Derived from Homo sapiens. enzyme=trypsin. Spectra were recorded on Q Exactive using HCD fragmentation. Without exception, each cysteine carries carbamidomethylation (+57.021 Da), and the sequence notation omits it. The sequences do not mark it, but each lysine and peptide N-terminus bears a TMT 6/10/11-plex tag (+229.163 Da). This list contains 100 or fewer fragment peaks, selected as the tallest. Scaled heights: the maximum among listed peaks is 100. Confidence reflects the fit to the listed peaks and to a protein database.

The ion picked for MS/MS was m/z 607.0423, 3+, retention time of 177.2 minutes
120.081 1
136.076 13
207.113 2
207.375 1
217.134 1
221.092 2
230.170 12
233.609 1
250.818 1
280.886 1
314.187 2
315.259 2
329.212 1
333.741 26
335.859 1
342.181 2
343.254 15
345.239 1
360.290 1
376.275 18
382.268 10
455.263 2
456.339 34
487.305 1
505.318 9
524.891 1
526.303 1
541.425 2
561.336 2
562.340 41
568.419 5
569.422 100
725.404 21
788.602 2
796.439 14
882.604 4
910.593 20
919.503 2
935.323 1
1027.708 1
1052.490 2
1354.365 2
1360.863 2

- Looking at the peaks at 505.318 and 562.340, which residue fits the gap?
  The residue mass of glycine (G) is 57.021, which matches the gap of 57.022.

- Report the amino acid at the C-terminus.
  K, lysine.

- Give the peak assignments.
  120.081 is immonium F | 136.076 is immonium Y | 221.092 is internal YG | 230.170 is intact tag | 315.259 is a1 | 342.181 is internal PPF | 343.254 is b1 | 376.275 is y1 | 455.263 is y6^2 | 456.339 is b2 | 487.305 is y2-H2O | 505.318 is y2 | 526.303 is internal PPFLA | 541.425 is a3 | 562.340 is y3 | 569.422 is b3 | 725.404 is y4 | 796.439 is y5 | 882.604 is a6 | 910.593 is b6

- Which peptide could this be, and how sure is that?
  IIIPPFLAYGEK 99%

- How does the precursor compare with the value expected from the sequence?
  Computed m/z 607.0426, giving -0.6 ppm error.